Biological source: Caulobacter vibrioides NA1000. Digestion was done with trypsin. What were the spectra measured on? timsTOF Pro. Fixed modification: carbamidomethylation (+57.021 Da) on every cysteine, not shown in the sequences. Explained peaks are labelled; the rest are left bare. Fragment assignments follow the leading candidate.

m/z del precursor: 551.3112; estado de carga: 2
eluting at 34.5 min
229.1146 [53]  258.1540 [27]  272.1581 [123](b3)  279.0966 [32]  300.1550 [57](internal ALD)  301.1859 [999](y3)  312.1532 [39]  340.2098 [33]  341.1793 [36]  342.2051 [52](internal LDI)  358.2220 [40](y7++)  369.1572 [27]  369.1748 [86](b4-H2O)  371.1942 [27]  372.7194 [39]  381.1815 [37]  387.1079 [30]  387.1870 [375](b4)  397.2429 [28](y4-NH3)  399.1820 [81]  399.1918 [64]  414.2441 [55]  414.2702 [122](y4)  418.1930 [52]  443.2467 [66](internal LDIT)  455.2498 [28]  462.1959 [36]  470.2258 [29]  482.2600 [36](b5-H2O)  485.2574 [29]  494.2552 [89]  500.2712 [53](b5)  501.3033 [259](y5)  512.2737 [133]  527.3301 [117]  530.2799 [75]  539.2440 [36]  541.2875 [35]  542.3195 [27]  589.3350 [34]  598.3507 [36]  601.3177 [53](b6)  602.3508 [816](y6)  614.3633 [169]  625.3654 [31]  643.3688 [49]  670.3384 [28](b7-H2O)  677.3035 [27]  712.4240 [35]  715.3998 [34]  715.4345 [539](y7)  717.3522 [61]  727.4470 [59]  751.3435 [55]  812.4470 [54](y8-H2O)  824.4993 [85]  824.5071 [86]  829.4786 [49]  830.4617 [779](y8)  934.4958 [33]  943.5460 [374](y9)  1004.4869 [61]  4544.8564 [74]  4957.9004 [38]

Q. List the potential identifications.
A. SALDITSLPGK
Certainty: almost certain, 99%
Lower-ranked matches: none in contention

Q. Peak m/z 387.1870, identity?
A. m/z 387.1870 is due to b4, that is, the first 4 residues (SALD), charge 1+.

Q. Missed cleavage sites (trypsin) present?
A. Count: 0.